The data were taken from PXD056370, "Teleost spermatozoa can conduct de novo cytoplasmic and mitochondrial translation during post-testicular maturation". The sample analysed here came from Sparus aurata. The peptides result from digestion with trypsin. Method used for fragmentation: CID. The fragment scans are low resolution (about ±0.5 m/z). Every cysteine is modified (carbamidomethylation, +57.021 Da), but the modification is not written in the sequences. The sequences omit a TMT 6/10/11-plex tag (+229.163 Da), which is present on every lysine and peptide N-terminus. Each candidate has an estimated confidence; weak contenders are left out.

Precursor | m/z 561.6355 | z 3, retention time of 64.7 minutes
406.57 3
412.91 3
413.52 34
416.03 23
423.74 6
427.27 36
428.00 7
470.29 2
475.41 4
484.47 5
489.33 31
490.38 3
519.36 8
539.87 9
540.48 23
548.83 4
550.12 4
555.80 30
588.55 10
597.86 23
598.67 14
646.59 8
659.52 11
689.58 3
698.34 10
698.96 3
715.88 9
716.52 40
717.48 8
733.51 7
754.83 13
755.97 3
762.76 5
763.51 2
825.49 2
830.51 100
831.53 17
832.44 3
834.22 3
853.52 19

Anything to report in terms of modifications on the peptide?
No modification to report.

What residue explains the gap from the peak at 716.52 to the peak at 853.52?
The separation is 137.00, consistent with histidine (H) at residue mass 137.06.

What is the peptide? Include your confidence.
GSDVAGHPSSSLALR
Confidence: 0.99

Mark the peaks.
mz,ion
416.03,y8++
427.27,b7++
484.47,y9++
489.33,b3
490.38,b3 isotope
519.36,b9++
555.80,parent-H2O+++
588.55,b4
659.52,b5
698.34,b13++ or b6-H2O
716.52,b6
717.48,b6 isotope
733.51,y7
754.83,b14++
830.51,y8
831.53,y8 isotope
853.52,b7